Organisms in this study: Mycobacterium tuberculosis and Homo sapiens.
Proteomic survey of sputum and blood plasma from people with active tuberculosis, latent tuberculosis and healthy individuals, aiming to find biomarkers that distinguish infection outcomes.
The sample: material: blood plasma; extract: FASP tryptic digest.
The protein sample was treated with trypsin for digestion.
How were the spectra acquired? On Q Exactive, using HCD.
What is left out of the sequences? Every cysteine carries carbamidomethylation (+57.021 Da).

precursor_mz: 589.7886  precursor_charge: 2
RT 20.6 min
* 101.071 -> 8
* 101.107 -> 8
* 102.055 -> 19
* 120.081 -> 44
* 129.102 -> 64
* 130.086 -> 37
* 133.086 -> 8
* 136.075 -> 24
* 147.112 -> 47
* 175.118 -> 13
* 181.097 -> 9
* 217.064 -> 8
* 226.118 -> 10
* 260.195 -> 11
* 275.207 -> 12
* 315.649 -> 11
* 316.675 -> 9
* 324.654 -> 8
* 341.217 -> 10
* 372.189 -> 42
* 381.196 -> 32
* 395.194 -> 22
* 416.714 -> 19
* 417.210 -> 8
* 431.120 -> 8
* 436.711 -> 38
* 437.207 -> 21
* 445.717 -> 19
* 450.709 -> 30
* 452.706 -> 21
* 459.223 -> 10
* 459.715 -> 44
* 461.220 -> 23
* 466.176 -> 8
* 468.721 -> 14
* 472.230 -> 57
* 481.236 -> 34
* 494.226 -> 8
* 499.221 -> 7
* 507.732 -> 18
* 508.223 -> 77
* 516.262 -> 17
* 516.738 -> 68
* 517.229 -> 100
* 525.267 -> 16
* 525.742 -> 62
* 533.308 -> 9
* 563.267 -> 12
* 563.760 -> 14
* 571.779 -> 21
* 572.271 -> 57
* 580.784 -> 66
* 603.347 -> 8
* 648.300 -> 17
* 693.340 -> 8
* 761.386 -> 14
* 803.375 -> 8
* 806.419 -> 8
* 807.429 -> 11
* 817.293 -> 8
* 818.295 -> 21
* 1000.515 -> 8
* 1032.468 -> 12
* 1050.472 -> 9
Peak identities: none
Suggested sequence: none found
Measured neutral mass: 1177.563 Da